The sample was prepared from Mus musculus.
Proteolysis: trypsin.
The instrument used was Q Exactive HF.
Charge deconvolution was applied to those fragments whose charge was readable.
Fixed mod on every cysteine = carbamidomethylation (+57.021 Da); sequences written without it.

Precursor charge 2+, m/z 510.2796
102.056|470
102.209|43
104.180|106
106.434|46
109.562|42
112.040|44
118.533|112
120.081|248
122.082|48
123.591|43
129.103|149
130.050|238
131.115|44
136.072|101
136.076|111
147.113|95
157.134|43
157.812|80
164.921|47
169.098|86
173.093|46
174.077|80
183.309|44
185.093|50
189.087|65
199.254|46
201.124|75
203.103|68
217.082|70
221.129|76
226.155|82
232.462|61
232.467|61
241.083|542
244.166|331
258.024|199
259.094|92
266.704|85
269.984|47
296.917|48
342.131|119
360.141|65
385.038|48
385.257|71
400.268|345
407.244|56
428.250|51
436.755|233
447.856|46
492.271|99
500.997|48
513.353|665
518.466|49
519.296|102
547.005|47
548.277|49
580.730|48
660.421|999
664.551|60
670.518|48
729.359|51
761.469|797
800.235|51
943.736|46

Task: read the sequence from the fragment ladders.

For precursor m/z 510.2796 and charge 2+: neutral mass 1018.545 Da.

Here is the y series, read from the C-terminus and starting from water plus a proton (19.018):
y1 147.113: +128.095 = K
y2 244.166: +97.053 = P
y3 400.268: +156.102 = R
y4 513.353: +113.085 = L/I
y5 660.421: +147.068 = F
y6 761.469: +101.048 = T
Going from the last y ion to the whole peptide (MH+): 258.08 = a mass that would fit E + E

From a start of one proton (1.007), the b ions read from the N-terminal end:
b1 130.050: +129.043 = a mass that would fit E
b2 259.094: +129.044 = E
b3 360.141: +101.047 = T

Result: <gap 129.043>ETFLRPK, incomplete where a mass is shown. Leu and Ile weigh the same, so both are written L.

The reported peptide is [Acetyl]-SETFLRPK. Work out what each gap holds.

129.043 = [Acetyl]-S (calculated 129.043)
Peptide mass: 1018.545 Da (calculated).

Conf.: confident
Fragment matches: {"147.113": "y1", "244.166": "y2", "400.268": "y3", "513.353": "y4", "660.421": "y5", "761.469": "y6", "130.050": "b1", "259.094": "b2", "360.141": "b3", "129.103": "y1-H2O", "226.155": "y2-H2O", "436.755": "y7-H2O++", "241.083": "b2-H2O", "342.131": "b3-H2O", "102.056": "a1", "120.081": "imm(F)"}